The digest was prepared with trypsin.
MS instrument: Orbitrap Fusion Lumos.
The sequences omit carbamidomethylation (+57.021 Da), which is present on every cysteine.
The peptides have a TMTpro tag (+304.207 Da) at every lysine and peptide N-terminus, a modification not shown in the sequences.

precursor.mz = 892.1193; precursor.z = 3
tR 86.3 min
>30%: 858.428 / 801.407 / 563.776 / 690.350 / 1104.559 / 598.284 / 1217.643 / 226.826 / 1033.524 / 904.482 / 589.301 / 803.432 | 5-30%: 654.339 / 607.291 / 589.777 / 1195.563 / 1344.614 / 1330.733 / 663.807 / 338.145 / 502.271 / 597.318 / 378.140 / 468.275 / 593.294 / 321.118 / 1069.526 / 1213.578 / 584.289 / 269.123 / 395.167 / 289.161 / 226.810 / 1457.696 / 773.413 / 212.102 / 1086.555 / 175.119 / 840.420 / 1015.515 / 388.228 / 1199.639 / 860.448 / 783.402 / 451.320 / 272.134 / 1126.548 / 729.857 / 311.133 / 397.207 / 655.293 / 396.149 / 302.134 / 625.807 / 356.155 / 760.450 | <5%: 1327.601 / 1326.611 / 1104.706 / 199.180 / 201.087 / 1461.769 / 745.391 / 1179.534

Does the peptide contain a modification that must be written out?
The answer is no.

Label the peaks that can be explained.
175.12 y1, 289.16 y2, 388.23 y3, 502.27 y4, 589.30 y5, 690.35 y6, 803.43 y7, 904.48 y8, 1033.52 y9, 1104.56 y10, 1217.64 y11, 1330.73 y12, 1461.77 y13, 468.28 b1, 597.32 b2, 654.34 b3, 801.41 b4, 858.43 b5, 1069.53 b7, 1126.55 b8, 1213.58 b9, 1344.61 b10, 1457.70 b11, 272.13 y2-NH3, 1015.52 y9-H2O, 1086.56 y10-H2O, 1199.64 y11-H2O, 783.40 b4-H2O, 840.42 b5-H2O, 1195.56 b9-H2O, 1326.61 b10-H2O, 1327.60 b10-NH3, 773.41 a4, 201.09 int(AE), 212.10 int(PN), 269.12 int(GPN), 302.13 int(AET), 356.16 int(PNGS)

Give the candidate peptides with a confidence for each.
1. YEGFGPNGSMIIAETLTSNVNR (prob. 99%)

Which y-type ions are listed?
y1, y2, y3, y4, y5, y6, y7, y8, y9, y10, y11, y12 and y13.

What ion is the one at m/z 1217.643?
m/z 1217.643 is assigned as y11, that is, the last 11 residues (IAETLTSNVNR), charge 1+.

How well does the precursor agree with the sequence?
The computed m/z is 892.1204; the error is therefore -1.2 ppm.